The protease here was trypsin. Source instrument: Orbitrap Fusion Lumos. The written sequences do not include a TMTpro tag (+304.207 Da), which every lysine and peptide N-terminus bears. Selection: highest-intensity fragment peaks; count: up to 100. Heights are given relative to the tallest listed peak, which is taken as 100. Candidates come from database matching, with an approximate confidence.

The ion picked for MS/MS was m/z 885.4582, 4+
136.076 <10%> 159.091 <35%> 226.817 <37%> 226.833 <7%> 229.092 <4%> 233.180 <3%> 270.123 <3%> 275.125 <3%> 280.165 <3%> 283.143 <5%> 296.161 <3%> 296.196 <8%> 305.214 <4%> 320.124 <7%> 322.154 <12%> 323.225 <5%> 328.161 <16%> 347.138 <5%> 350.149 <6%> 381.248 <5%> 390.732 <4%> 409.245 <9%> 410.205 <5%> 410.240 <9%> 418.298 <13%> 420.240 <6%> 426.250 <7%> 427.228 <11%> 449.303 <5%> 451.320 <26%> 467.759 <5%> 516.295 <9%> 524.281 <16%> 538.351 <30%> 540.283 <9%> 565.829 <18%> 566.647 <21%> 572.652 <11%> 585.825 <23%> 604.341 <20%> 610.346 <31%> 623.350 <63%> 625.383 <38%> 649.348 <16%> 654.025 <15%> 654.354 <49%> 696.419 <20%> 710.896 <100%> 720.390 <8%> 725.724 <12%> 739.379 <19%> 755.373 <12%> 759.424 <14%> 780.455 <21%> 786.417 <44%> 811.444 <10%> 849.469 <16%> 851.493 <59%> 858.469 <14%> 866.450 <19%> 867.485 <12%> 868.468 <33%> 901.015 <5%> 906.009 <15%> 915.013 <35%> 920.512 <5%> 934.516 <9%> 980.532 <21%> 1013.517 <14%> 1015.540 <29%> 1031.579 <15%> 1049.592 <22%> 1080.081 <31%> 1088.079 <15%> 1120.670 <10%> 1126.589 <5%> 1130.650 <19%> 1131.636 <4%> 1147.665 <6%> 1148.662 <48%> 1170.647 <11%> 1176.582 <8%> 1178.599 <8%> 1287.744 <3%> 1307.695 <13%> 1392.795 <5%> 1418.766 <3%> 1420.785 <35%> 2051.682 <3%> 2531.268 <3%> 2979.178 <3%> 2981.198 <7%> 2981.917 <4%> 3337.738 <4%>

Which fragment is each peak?
Imm-Y: 136.076
Imm-W: 159.091
internal-HH: 275.125
internal-PPT: 296.161
tag ion: 305.214
internal-FGD: 320.124
internal-WY-CO: 322.154
internal-M(ox)AQ: 347.138
internal-WY: 350.149
internal-LPPT: 409.245
a2: 449.303
y1: 451.320
y2: 538.351
b14 3+: 572.652
b9 2+: 585.825
b15 3+: 610.346
y3: 625.383
b4: 649.348
b10 2+: 654.354
y4: 696.419
b11 2+: 710.896
b18 3+: 725.724
b12 2+: 759.424
y5: 811.444
b14-H2O 2+: 849.469
b14 2+: 858.469
y6: 868.468
b15-H2O 2+: 906.009
b15 2+: 915.013
b7: 934.516
y7: 1015.540
b18 2+: 1088.079
b9: 1170.647
y18-NH3 2+: 1176.582
y8: 1178.599
b10: 1307.695
a11: 1392.795
b11: 1420.785

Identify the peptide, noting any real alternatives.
{"ATGDIATVHHLPPTLM(ox)AQWYFGDASSK": "95%"}

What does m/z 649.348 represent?
The identity of the m/z 649.348 peak is b4: the first 4 residues (ATGD), charge 1+.